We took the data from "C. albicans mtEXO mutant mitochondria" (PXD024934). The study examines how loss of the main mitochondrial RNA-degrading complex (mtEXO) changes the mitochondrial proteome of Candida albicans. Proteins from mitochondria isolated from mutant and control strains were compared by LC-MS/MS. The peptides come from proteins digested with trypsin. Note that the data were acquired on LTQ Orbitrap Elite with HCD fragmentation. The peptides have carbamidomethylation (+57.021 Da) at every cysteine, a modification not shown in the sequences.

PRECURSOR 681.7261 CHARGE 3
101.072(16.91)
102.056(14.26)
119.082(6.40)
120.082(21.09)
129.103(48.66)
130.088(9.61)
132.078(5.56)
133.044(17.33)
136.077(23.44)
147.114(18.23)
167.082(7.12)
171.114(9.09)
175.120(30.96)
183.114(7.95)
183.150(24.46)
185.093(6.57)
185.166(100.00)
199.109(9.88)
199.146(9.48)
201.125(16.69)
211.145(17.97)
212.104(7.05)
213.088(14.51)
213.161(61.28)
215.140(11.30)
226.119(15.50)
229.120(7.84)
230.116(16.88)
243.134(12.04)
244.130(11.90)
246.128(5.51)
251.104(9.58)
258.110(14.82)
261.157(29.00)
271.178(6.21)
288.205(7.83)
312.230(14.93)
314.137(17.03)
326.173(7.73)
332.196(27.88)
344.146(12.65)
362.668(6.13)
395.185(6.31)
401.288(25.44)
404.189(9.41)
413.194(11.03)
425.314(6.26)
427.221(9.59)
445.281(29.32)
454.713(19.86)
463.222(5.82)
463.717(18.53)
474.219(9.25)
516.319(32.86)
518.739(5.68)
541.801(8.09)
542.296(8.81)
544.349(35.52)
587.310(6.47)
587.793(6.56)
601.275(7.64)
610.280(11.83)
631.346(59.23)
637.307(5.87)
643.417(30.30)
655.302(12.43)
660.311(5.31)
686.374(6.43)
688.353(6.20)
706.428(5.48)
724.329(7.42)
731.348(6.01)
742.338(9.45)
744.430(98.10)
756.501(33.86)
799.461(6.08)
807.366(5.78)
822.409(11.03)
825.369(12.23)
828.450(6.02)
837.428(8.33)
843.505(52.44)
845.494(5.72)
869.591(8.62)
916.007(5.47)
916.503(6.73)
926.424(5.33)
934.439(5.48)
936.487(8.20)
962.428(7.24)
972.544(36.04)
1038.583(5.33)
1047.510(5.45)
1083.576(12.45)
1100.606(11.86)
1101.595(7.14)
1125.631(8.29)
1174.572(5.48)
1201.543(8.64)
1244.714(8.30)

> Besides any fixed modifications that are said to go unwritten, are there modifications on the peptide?
No, none to report.

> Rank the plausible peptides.
IVTDKELTNCLLVVLANK (99%)

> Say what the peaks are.
a2 (185.166) | b2 (213.161) | y1-H2O (129.103) | y5 (544.349) | y7 (756.501) | y6 (643.417) | y4 (445.281) | y2 (261.157) | y3 (332.196) | y1 (147.114) | imm. C(cam) (133.044) | int LVV (312.230) | imm. E (102.056) | y2-NH3 (244.130) | y1-NH3 (130.088) | int TDKE (474.219) | y8 (869.591) | y11 (1244.714) | y16++ iso1 (916.503) | b10++ (587.793) | b6 (686.374) | int LLVV (425.314) | b7 (799.461) | b10 (1174.572) | y16++ (916.007)
Probably mixed in: TPDLGGNSTTQEVIDDIIR (3+), giving y1 (175.120) | b2 (199.109) | y2 (288.205) | b3 (314.137) | y3 (401.288) | b4 (427.221) | y4 (516.319) | y5 (631.346) | b8 (742.338) | y6 (744.430) | y8 (972.544) | y9 (1100.606) | b12 (1201.543)